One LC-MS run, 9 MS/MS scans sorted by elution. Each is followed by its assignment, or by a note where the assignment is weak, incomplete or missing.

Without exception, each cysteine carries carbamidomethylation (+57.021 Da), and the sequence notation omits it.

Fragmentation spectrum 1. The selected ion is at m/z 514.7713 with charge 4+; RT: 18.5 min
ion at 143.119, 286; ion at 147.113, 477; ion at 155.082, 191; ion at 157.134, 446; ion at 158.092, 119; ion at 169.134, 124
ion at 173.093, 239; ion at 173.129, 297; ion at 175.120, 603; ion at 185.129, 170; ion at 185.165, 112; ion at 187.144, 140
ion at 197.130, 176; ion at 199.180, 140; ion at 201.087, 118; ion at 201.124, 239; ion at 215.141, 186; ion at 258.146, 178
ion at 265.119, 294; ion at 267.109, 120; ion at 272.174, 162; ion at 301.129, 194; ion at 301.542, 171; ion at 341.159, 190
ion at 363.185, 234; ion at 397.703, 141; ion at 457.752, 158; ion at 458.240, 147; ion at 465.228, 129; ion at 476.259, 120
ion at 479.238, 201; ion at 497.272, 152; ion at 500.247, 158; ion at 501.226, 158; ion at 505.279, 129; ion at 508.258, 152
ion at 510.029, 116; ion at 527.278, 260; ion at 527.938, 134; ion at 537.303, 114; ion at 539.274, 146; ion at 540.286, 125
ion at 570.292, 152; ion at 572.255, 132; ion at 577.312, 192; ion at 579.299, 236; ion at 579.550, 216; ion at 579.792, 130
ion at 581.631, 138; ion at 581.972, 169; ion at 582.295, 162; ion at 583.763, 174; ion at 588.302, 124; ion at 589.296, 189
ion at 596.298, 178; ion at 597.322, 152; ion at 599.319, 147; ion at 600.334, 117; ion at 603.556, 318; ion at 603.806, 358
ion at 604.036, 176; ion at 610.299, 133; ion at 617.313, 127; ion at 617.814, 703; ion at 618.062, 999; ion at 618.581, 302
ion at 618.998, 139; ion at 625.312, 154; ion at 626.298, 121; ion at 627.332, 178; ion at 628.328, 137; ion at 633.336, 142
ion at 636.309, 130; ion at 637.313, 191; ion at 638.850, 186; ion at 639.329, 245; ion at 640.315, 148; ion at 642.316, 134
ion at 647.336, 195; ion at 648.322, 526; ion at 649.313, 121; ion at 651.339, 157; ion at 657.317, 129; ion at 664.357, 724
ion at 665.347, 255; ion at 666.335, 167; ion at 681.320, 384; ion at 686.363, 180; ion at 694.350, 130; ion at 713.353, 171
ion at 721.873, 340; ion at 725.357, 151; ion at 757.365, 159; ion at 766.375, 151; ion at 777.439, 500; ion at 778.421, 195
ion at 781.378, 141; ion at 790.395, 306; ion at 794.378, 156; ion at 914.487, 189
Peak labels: 147.113 y1+ +K, 363.185 y3+ +SE, 577.312 y5+ +TL, 664.357 y6+ +S, 777.439 y7+ +L, 914.487 y8+ +H, 457.752 y8++, 686.363 y12++, 721.873 y13++ +A, 790.395 y14++ +H, 527.278 y14+++, 581.631 y15+++ +Y, 648.322 y17+++ +AE, 185.129 b2+ +LA, 640.315 b11++, 637.313 b17+++, 258.146 y2-H2O+, 173.093 y3-H2O++, 647.336 y6-NH3+, 599.319 y11-H2O++, 713.353 y13-NH3++, 157.134 a2+
Candidates:
  LAEYHAK[Formyl]ATEHLSTLSEK - favoured
  LAEYHAKAT[Formyl]EHLSTLSEK - outside chance

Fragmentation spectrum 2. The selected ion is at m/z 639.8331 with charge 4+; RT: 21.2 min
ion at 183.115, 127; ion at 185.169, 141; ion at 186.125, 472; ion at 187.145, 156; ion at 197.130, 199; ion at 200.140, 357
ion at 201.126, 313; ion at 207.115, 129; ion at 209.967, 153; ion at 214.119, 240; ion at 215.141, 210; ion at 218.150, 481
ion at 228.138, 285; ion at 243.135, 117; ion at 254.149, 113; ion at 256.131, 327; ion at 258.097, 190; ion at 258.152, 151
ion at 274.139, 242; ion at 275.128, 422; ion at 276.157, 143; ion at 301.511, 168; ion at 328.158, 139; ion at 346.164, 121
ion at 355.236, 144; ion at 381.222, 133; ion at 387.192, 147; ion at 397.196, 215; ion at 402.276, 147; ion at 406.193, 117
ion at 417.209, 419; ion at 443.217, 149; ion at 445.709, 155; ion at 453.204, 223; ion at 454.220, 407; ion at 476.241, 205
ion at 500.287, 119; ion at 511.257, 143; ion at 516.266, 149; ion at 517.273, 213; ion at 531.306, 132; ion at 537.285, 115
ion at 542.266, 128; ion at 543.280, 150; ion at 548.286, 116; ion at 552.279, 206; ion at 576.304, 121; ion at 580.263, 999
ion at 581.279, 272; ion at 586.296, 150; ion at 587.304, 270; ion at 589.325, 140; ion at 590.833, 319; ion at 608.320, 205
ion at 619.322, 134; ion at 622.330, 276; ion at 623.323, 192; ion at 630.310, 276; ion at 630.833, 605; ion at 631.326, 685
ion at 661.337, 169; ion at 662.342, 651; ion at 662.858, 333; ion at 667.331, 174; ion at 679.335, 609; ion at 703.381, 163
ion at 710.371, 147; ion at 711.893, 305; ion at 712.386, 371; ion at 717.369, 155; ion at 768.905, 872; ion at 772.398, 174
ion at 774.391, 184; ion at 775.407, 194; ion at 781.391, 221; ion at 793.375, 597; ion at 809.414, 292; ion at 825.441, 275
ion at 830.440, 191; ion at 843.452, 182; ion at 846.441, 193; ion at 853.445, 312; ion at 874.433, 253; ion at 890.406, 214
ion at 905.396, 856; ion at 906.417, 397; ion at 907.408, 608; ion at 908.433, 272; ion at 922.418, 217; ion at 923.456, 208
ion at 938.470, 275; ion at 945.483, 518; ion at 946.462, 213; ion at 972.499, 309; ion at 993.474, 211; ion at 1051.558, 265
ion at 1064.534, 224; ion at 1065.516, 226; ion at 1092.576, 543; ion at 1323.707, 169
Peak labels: 218.150 y2+ +AK, 402.276 y4+ +AL, 531.306 y5+ +E, 662.342 y11++, 768.905 y13++ +NV, 825.441 y14++ +L, 275.128 b2+ +HH, 346.164 b3+ +A, 580.263 b5+ +AY, 679.335 b6+ +V, 793.375 b7+ +N, 397.196 b7++, 907.408 b8+ +N, 454.220 b8++, 200.140 y2-H2O+, 201.126 y2-NH3+, 328.158 b3-H2O+, 890.406 b8-NH3+
Candidates:
  HHAAYVNNLNVTEEK[Methyl]YQEALAK - uncertain
  HHAAYVNNLNVTE[Methyl]EKYQEALAK - outside chance
  HHAAYVNNLNVTEE[Methyl]KYQEALAK - outside chance
  HHAAYVNNLNVTEEKYQE[Methyl]ALAK - outside chance

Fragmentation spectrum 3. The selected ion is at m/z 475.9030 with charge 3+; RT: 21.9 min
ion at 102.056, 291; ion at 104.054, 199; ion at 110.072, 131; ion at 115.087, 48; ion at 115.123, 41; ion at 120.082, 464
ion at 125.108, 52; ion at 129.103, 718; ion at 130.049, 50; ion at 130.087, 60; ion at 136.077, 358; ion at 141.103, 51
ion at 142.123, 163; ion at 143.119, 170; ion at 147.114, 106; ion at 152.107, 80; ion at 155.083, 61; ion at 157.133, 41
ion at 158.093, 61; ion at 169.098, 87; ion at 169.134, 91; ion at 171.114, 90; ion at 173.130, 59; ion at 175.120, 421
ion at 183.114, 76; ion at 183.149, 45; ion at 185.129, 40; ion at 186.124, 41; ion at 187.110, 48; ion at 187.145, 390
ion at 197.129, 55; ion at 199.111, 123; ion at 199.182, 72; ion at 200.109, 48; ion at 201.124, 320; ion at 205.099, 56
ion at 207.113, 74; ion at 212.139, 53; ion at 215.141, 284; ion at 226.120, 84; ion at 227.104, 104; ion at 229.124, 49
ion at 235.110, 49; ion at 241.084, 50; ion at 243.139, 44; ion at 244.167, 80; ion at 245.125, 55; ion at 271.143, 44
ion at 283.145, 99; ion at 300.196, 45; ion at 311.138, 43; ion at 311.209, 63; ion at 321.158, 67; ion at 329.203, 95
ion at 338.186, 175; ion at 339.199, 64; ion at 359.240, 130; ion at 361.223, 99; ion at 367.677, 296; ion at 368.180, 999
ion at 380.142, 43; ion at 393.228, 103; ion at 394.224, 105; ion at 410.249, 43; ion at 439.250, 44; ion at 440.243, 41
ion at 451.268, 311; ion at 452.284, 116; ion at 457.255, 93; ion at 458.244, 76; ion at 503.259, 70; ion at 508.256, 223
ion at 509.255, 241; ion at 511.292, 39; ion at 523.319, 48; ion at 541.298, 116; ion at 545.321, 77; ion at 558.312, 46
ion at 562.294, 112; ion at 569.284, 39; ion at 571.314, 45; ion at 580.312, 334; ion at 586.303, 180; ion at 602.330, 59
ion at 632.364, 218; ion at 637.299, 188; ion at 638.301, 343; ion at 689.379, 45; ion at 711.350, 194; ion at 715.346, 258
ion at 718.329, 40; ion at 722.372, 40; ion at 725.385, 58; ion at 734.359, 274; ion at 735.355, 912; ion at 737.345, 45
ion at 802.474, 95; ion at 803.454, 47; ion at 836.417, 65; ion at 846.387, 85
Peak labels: none made
Candidates: no peptide assigned

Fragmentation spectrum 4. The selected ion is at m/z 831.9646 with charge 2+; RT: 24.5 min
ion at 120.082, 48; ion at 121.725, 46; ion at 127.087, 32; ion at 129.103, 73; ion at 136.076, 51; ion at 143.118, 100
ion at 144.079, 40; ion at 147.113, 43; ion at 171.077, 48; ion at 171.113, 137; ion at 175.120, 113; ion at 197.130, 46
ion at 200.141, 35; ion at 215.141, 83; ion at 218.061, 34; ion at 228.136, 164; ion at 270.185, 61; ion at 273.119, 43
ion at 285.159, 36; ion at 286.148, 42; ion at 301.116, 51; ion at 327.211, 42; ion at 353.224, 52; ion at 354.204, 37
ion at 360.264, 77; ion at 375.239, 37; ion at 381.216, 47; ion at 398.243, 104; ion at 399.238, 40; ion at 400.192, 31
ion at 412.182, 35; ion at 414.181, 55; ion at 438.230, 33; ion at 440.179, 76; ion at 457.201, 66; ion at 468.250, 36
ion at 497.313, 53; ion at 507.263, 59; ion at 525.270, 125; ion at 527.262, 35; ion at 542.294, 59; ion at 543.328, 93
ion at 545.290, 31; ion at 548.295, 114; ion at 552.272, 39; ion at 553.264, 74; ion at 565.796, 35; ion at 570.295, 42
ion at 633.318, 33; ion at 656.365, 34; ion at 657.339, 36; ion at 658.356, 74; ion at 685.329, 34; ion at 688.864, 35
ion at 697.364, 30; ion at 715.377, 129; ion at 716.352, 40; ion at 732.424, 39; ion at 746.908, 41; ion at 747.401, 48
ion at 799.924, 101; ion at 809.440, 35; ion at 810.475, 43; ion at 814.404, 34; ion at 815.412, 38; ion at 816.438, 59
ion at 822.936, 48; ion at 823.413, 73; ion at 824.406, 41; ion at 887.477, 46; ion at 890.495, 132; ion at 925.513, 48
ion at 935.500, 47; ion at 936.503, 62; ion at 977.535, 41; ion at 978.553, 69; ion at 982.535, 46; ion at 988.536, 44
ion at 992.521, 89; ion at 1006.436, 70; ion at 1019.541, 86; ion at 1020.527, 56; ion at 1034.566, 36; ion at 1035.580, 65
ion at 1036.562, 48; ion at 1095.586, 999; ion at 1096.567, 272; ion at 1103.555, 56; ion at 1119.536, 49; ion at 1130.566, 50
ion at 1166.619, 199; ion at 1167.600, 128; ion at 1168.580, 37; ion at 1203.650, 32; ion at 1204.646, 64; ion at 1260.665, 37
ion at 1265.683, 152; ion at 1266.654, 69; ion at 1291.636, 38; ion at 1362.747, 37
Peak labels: 147.113 y1+ +K, 360.264 y3+ +AK[Methyl], 732.424 y7+, 890.495 y9+ +GT, 1019.541 y10+ +E, 1166.619 y11+ +F, 1265.683 y12+ +V, 697.364 y13++ +Q, 746.908 y14++ +V, 171.113 b2+ +AV, 270.185 b3+ +V, 398.243 b4+ +Q, 497.313 b5+ +V, 129.103 y1-H2O+, 816.438 y8-NH3+, 688.864 y13-NH3++, 381.216 b4-NH3+, 143.118 a2+, 120.082 Imm-F
Candidates:
  AVVQVFEGTSGIDAK[Methyl]K - probable

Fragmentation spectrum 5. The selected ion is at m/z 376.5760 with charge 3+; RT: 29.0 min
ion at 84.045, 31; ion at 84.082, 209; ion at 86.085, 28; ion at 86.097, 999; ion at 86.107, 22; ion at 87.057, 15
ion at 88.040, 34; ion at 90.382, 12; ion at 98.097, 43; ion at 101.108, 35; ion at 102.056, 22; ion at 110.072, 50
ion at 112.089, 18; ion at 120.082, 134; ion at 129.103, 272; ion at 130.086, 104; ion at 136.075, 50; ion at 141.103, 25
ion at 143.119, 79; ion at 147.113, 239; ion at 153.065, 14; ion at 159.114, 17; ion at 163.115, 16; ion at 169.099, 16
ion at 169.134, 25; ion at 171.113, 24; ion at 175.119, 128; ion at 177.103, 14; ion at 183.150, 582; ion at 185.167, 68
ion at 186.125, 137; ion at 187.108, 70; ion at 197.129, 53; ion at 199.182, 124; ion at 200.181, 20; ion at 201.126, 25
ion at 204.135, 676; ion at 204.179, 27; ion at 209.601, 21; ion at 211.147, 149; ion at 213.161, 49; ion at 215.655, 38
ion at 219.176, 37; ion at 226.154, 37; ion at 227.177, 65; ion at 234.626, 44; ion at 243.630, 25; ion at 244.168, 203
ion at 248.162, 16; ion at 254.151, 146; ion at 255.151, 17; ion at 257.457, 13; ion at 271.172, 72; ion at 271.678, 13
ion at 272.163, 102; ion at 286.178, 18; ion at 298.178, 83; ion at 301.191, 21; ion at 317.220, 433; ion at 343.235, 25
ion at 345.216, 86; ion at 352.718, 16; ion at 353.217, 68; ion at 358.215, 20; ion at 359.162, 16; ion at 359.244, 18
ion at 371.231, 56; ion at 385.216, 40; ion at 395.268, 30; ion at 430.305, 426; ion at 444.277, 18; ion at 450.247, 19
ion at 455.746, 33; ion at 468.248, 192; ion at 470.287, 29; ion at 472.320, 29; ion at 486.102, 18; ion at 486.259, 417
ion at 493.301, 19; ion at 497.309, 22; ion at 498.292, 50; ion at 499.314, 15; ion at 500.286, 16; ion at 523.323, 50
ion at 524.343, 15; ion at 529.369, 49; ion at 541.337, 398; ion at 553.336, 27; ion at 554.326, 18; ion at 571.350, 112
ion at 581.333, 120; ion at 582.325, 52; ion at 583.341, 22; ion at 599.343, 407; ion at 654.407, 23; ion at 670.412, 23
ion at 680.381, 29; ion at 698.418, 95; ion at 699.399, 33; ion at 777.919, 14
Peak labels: 147.113 y1+ +K, 204.135 y2+ +G, 317.220 y3+ +L, 159.114 y3++, 430.305 y4+ +L, 215.655 y4++, 529.369 y5+ +V, 272.163 b2+ +EK[Methyl], 371.231 b3+ +V, 486.259 b4+ +D, 243.630 b4++, 599.343 b5+ +L, 698.418 b6+ +V, 129.103 y1-H2O+, 130.086 y1-NH3+, 186.125 y2-H2O+, 187.108 y2-NH3+, 254.151 b2-H2O+, 353.217 b3-H2O+, 468.248 b4-H2O+, 234.626 b4-H2O++, 581.333 b5-H2O+, 102.056 a1+, 244.168 a2+, 343.235 a3+, 571.350 a5+, 143.119 LG-CO internal, 171.113 LG internal, 185.167 LV-CO internal, 199.182 LL-CO internal, 213.161 LV internal, 227.177 LL internal, 84.045 Imm-E-H2O, 84.082 Imm-K-NH3, 86.097 Imm-L/I, 88.040 Imm-D, 101.108 Imm-K
Candidates:
  EK[Methyl]VDLVLLGK - favoured
  E[Methyl]KVDLVLLGK - outside chance

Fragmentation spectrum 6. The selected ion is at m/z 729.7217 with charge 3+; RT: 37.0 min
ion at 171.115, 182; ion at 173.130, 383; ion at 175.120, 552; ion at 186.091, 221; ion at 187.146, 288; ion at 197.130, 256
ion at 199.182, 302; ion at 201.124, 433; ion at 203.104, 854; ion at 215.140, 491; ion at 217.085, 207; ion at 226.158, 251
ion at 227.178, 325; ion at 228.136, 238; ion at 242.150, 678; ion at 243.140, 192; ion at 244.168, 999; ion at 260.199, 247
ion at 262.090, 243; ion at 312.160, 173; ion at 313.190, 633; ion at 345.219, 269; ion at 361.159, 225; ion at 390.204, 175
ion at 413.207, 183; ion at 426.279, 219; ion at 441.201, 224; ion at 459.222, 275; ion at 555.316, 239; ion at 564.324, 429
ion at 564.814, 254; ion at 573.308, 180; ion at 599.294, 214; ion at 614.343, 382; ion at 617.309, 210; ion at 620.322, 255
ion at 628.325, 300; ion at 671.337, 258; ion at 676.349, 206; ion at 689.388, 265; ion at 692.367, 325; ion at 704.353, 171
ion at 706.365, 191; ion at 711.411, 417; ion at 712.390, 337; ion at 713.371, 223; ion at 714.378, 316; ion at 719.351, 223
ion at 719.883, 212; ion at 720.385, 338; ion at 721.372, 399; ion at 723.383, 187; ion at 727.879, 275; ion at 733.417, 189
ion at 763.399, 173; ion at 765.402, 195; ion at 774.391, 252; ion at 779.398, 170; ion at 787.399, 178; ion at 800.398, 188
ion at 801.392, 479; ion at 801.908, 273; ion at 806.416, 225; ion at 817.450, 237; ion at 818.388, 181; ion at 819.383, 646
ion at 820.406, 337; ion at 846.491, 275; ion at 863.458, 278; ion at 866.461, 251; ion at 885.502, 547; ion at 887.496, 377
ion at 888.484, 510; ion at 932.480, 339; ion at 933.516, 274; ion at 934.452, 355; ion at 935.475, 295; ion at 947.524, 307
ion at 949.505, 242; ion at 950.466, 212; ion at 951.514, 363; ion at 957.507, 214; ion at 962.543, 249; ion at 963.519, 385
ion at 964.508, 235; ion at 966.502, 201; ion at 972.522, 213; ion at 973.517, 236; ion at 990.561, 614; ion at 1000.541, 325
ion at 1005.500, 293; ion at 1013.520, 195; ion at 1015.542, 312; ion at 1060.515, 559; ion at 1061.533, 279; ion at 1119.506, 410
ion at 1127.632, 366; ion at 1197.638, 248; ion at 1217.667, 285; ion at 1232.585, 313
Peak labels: 244.168 y2+ +PK, 345.219 y3+ +T, 733.417 y6+ +FLQ, 990.561 y9+ +GSL, 1127.632 y10+ +H, 564.324 y10++, 573.308 b5+, 704.353 b6+ +M, 819.383 b7+ +D, 932.480 b8+ +L, 1060.515 b9+ +Q, 599.294 b10++ +H, 801.392 b14++, 226.158 y2-H2O+, 228.136 y4-H2O++, 973.517 y9-NH3+, 555.316 y10-H2O++, 719.351 b13-NH3++
Candidates:
  LK[Methyl]GEMMDLQHGSLFLQTPK - favoured
  LKGE[Methyl]MMDLQHGSLFLQTPK - outside chance

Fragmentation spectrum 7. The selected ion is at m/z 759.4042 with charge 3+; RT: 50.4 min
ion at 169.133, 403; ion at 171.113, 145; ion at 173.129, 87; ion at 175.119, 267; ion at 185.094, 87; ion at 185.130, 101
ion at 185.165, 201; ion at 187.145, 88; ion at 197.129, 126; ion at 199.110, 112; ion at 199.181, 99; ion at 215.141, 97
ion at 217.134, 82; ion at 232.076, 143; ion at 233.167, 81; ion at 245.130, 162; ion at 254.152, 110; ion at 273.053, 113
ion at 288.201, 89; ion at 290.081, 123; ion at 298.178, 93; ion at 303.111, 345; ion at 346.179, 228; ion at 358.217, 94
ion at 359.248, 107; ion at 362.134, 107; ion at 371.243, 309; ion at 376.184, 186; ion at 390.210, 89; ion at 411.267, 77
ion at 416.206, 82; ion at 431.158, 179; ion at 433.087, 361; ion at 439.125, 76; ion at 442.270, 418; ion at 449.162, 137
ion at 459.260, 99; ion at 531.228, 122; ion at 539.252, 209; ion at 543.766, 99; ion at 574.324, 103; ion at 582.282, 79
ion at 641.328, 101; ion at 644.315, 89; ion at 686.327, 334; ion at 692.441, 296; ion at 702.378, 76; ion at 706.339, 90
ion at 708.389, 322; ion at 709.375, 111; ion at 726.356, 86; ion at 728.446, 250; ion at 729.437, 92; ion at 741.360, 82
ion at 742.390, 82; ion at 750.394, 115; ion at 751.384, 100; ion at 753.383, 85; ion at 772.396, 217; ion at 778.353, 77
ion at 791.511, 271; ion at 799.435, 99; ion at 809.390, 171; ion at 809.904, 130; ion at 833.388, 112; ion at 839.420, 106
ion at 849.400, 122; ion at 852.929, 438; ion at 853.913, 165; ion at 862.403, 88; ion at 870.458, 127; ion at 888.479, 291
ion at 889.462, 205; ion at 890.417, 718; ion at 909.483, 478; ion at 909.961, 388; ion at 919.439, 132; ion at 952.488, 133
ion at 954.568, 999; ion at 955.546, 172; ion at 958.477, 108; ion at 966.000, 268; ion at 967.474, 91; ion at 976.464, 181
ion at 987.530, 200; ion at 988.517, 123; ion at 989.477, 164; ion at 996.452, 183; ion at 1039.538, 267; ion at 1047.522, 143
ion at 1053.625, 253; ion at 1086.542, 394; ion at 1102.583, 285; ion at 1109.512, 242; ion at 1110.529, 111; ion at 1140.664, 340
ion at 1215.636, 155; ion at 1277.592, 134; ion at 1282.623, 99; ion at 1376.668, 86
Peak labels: 175.119 y1+ +R, 708.389 y6+, 839.420 y7+ +M, 952.488 y8+ +L, 809.390 y14++, 852.929 y15++ +S, 966.000 y17++ +LL, 1039.538 y18++ +F, 199.110 b2+ +TP, 346.179 b3+ +F, 459.260 b4+ +L, 772.396 y13-NH3++, 799.435 b8-H2O+, 171.113 a2+, 753.383 p-H2O+++
Candidates:
  TPFLLSGTSYK[Methyl]DLMPHDLAR - outside chance
  TPFLLSGTSYKD[Methyl]LMPHDLAR - outside chance

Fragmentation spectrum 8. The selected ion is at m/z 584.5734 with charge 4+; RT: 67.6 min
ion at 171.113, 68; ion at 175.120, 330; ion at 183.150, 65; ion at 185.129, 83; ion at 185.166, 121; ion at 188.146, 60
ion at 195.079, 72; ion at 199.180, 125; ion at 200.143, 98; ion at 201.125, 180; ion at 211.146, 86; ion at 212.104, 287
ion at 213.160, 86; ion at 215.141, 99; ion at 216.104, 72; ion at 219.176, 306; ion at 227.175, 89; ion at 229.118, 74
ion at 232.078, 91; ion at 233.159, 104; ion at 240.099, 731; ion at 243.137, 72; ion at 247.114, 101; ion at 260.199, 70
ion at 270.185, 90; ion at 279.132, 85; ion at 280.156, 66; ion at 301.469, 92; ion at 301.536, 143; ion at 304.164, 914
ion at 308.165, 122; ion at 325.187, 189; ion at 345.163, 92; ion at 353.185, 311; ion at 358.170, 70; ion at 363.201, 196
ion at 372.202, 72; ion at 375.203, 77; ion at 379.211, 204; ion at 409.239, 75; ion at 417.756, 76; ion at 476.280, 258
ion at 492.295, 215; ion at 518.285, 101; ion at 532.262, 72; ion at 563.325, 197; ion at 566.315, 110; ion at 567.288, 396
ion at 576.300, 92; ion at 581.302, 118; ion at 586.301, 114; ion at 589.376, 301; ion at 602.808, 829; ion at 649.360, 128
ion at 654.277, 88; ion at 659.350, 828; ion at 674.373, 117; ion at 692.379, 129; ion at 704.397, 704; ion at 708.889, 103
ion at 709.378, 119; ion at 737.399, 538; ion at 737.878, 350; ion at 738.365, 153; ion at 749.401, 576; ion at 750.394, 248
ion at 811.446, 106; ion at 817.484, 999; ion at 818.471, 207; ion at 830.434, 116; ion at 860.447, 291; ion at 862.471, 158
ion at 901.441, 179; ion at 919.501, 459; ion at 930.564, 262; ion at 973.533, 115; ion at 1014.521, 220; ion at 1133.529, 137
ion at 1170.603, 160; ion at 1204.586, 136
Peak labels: 175.120 y1+ +R, 304.164 y2+ +E, 674.373 y5+ +K[Methyl]LD, 860.447 y7+ +GE, 973.533 y8+ +I, 325.187 y8+++, 567.288 y9++ +C, 1204.586 y10+ +A, 602.808 y10++, 659.350 y11++ +I, 708.889 y12++ +V, 737.399 y13++ +G, 171.113 b2+ +VA, 379.211 b4+ +HA, 492.295 b5+ +L, 563.325 b6+ +A, 692.379 b7+ +E, 749.401 b8+ +G, 375.203 b8++, 862.471 b9+ +L, 919.501 b10+ +G, 185.129 AL internal, 185.166 VI-CO internal, 201.125 LD-CO internal, 213.160 VI internal, 229.118 LD internal, 232.078 AC internal, 270.185 LGV internal, 345.163 IAC internal
Candidates:
  VAHALAEGLGVIACIGEK[Methyl]LDER - uncertain
  VAHALAEGLGVIACIGE[Methyl]KLDER - outside chance
  VAHALAEGLGVIACIGEKLD[Methyl]ER - outside chance

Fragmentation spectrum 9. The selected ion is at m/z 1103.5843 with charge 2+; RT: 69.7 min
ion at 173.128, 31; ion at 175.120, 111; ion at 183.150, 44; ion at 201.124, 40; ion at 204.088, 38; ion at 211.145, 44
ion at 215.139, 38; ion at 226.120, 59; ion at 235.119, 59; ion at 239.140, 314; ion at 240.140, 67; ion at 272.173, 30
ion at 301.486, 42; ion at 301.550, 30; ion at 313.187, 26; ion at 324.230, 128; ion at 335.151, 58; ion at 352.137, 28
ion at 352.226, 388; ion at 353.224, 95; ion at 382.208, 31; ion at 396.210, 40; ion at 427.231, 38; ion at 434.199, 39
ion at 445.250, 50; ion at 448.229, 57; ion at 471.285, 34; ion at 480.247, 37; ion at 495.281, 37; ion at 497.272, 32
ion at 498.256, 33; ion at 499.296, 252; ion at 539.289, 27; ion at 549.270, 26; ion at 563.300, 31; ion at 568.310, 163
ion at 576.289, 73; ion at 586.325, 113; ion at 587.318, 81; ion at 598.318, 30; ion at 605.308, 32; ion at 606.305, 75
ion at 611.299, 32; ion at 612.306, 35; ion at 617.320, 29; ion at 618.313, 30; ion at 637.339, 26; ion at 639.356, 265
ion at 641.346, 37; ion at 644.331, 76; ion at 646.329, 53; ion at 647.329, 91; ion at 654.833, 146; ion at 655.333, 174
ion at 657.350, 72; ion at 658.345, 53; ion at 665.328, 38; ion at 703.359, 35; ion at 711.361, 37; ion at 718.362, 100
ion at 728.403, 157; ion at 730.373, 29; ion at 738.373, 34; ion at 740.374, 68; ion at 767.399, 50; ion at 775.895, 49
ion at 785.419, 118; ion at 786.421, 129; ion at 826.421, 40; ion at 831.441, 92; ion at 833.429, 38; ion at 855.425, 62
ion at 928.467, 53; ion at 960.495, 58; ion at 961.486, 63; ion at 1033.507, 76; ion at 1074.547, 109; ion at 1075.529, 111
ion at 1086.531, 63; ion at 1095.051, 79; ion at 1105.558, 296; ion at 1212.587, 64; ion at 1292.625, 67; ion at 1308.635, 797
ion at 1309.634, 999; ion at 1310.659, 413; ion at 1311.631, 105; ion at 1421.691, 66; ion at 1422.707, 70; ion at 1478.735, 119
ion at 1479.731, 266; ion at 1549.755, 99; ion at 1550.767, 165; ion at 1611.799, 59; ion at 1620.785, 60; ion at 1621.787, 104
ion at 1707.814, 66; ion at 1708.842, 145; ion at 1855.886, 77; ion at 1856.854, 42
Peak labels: 175.120 y1+ +R, 335.151 y2+ +C, 448.229 y3+ +I, 576.289 y4+ +Q, 647.329 y5+ +A, 718.362 y6+ +A, 831.441 y7+ +I, 960.495 y8+ +E, 1074.547 y9+ +N, 606.305 y10++ +H, 1308.635 y11+ +P, 654.833 y11++, 711.361 y12++ +L, 1478.735 y13+ +G, 239.140 b2+ +[Formyl]-IP, 352.226 b3+ +I, 499.296 b4+ +F, 586.325 b5+ +S, 657.350 b6+ +A, 728.403 b7+ +A, 785.419 b8+ +G, 568.310 b5-H2O+, 639.356 b6-H2O+, 767.399 b8-H2O+, 211.145 a2+, 324.230 a3+, 1095.051 p-NH3++, 235.119 PH internal, 313.187 AQI internal, 587.318 PIFSAA internal, 655.333 y11++ 13C, 1309.634 y11+ 13C
Candidates:
  [Formyl]-IPIFSAAGLPHNEIAAQICR - probable

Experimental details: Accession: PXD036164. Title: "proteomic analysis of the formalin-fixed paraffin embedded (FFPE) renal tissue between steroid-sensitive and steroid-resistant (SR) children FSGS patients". Sample: Homo sapiens. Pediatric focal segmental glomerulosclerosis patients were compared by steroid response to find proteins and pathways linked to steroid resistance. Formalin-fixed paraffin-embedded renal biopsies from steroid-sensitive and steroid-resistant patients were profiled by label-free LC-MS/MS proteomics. The sample was digested using trypsin. The instrument was Q Exactive HF, and the fragmentation method was HCD.